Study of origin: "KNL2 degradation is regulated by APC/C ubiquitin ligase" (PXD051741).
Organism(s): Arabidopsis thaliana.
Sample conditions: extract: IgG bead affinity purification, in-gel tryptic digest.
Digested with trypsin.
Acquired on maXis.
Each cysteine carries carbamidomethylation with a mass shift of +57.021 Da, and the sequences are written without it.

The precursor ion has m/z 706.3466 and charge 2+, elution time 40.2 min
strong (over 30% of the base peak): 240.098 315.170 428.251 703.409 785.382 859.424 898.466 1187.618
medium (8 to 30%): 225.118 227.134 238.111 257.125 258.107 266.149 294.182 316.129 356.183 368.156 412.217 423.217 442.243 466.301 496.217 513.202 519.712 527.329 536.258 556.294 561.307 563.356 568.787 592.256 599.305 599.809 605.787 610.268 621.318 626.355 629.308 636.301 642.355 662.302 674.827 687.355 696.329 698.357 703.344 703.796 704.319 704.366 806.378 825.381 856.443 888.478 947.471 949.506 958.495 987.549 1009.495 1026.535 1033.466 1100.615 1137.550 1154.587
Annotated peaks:
* 294.182 = y2 +FK
* 423.217 = y3 +E
* 698.357 = y5 +FQ
* 785.382 = y6 +S
* 898.466 = y7 +I
* 1026.535 = y8 +Q
* 1154.587 = y9 +Q
* 258.107 = b2 +EQ
* 1009.495 = y8-NH3
* 1137.550 = y9-NH3
* 568.787 = y9-H2O^2
* 240.098 = b2-H2O
* 368.156 = b3-H2O
* 496.217 = b4-H2O
* 696.329 = b6-H2O
Proposed peptide: EQQQISFQEFK
Match probability: 0.99
Modifications: none; Precursor error: +0.5 ppm; Share of listed intensity explained: 33%; Backbone bonds with an ion: 7 of 10; Order not shown by the fragments: E1-Q2, F7-Q8, F10-K11